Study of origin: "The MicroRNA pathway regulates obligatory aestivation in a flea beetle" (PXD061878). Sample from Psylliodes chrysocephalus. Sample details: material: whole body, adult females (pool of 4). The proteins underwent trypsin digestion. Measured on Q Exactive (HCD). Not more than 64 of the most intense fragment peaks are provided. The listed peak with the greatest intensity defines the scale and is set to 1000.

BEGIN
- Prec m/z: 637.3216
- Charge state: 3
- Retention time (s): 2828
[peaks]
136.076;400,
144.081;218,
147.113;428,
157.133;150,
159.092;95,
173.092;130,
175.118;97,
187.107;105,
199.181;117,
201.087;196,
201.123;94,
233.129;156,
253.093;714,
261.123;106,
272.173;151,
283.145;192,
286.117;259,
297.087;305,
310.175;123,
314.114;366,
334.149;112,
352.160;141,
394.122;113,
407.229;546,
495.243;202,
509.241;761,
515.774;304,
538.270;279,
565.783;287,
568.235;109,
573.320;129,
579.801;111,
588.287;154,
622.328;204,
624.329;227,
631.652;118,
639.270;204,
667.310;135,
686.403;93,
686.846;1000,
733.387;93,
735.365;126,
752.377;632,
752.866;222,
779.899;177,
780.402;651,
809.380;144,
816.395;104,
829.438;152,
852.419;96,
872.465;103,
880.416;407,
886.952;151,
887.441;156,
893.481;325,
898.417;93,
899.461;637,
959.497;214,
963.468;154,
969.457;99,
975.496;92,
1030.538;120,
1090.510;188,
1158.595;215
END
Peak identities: 147.113 = y1, 310.175 = y2, 407.229 = y3, 538.270 = y4, 667.310 = y5, 780.402 = y6, 893.481 = y7, 1030.538 = y8, 515.774 = y8²⁺, 1158.595 = y10, 579.801 = y10²⁺, 779.899 = y14²⁺, 829.438 = y15²⁺, 886.952 = y16²⁺, 253.093 = b2, 352.160 = b3, 568.235 = b5, 639.270 = b6, 809.380 = b8, 880.416 = b9, 509.241 = b10²⁺, 565.783 = b11²⁺, 622.328 = b12²⁺, 686.846 = b13²⁺, 752.377 = b14²⁺, 261.123 = y4-NH3²⁺, 334.149 = b3-H2O, 852.419 = a9, 631.652 = p-NH3³⁺, 173.092 = int EA-CO, 187.107 = int VS, 201.087 = int EA, 136.076 = immonium Y
Best candidate: HDVSEALGAHILEMPYK (confidence 99%)
Theoretical neutral mass: 1908.9404 Da | Mass error: +1.4 ppm | Share of listed intensity explained: 64% | Bond coverage: 15 of 16 | Species: Psylliodes chrysocephalus | Observed mass: 1908.943 Da | Stretches of unproven order: S4-E5